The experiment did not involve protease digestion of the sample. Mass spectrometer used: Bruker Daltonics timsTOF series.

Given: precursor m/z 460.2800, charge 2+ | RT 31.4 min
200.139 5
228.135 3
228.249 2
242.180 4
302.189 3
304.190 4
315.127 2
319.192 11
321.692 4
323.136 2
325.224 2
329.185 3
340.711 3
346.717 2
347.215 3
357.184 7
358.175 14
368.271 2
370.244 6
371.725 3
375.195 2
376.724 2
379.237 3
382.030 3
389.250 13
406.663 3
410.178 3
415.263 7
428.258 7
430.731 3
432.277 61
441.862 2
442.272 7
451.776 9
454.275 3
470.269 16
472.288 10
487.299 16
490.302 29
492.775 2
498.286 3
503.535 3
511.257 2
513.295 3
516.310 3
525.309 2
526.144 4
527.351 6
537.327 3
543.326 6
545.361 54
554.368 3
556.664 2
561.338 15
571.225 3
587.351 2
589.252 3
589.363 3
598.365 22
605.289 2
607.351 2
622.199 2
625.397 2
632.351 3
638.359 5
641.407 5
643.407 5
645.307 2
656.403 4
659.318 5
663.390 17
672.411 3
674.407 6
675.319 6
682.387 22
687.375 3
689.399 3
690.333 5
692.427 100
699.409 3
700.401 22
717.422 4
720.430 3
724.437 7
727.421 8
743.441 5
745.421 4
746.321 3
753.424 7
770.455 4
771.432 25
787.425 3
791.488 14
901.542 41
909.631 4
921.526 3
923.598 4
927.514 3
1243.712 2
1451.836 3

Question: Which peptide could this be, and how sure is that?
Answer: QVFLKTAL - very high

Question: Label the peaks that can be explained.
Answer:
* 692.427 = y6
* 432.277 = y4
* 545.361 = y5
* 490.302 = int FLKT
* 771.432 = b7-NH3
* 700.401 = b6-NH3
* 598.365 = b5-H2O
* 470.269 = b4-H2O
* 791.488 = y7
* 358.175 = b3-NH3
* 389.250 = int FLK
* 357.184 = b3-H2O
* 527.351 = y5-H2O
* 200.139 = a2
* 770.455 = b7-H2O
* 242.180 = int LK
* 717.422 = b6
* 228.135 = b2
* 699.409 = b6-H2O
* 346.717 = y6²⁺
* 375.195 = b3

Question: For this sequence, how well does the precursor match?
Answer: The calculated m/z equals 460.2842; accordingly, the error equals -9.1 ppm.